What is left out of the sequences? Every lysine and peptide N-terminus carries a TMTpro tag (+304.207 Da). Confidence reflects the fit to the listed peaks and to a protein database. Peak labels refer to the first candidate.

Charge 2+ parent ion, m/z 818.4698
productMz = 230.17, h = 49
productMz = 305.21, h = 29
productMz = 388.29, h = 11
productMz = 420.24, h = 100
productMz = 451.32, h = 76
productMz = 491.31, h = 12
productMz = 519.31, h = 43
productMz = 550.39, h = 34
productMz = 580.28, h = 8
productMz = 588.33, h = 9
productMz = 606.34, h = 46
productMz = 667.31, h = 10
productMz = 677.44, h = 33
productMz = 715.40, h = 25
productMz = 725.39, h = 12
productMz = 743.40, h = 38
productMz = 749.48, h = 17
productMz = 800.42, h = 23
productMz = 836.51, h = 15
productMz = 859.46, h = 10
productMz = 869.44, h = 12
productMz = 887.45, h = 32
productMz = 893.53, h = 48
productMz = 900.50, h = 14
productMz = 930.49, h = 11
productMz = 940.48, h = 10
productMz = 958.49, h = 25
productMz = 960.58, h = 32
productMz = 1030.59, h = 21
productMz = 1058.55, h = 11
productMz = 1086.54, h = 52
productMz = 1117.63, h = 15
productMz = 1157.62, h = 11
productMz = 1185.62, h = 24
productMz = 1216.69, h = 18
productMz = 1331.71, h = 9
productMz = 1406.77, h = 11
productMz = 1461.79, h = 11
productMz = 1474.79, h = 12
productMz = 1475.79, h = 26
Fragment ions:
b1: 420.24
y1: 451.32
b8: 1086.54
y6: 893.53
b3: 606.34
b2: 519.31
b4: 743.40
y2: 550.39
b6: 887.45
tag ion: 305.21
b7: 958.49
a4: 715.40
b9: 1185.62
b5: 800.42
y7: 1030.59
y9: 1216.69
y4: 749.48
y8: 1117.63
y5: 836.51
b4-18: 725.39
b6-18: 869.44
a2: 491.31
a7: 930.49
a8: 1058.55
a9: 1157.62
a6: 859.46
b7-18: 940.48
b3-18: 588.33
Peptide: DVSHGSAQVK
Estimated probability: 99%
Also possible: n/a
Calculated monoisotopic mass: 1634.9237 Da | Neutral mass: 1634.925 Da | Termini: one end was not made by the enzyme

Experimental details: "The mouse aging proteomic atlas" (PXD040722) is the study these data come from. This sample is of Mus musculus origin. Recorded for this sample: strain: C57BL/6J; genotype: wild type; mixed in run: ages 6, 15, 24 and 30 months. Protease for the digest: trypsin. Tandem mass spectra were obtained on Orbitrap Fusion Lumos.